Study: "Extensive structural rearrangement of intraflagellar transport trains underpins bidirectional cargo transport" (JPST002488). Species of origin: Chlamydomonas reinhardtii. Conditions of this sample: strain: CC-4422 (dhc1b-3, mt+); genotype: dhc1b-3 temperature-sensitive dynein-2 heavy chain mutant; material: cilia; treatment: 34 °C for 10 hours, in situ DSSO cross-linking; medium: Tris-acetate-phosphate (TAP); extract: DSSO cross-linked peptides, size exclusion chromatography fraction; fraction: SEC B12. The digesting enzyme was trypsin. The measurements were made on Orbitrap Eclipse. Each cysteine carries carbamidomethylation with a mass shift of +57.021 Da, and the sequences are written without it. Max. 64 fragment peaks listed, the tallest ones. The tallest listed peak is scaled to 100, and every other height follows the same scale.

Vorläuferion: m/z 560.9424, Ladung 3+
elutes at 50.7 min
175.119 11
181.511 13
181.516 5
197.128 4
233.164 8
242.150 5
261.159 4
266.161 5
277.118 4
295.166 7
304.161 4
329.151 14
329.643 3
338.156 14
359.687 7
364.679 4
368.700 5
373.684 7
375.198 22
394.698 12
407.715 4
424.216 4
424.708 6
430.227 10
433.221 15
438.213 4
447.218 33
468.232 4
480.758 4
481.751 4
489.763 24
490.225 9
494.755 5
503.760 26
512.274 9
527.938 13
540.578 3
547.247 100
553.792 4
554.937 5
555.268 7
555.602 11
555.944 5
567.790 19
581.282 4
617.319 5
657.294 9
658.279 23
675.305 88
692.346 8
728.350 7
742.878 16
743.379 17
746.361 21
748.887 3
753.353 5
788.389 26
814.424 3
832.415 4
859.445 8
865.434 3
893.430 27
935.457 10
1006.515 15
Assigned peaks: 175.119 is y1, 233.164 is internal FL-28, 242.150 is internal LQ, 261.159 is internal FL, 266.161 is b2, 277.118 is internal FE, 304.161 is y2, 329.151 is y6-18^2, 329.643 is y6-17^2, 338.156 is y6^2, 364.679 is b6-18^2, 373.684 is b6^2, 375.198 is y3, 394.698 is y7^2, 438.213 is b7-18^2, 447.218 is b7^2, 468.232 is y8^2, 490.225 is y4, 494.755 is b8-18^2, 503.760 is b8^2, 547.247 is y5, 554.937 is precursor-18^3, 555.268 is precursor-17^3, 555.602 is precursor-17^3 M+1, 567.790 is b9^2, 617.319 is b5, 657.294 is y6-18, 658.279 is y6-17, 675.305 is y6, 728.350 is b6-18, 746.361 is b6, 788.389 is y7, 865.434 is a7, 893.430 is b7, 935.457 is y8, 1006.515 is b8
ID: HKGFFEFLQGDAER
Confidence in the match: high
PTMs: none
Chemical formula: C77H109N21O22
Monoisotopic mass: 1679.8056 Da
Precursor mass error: -0.1 ppm
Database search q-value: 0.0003
Taxon: Chlamydomonas reinhardtii
Observed mass: 1679.805 Da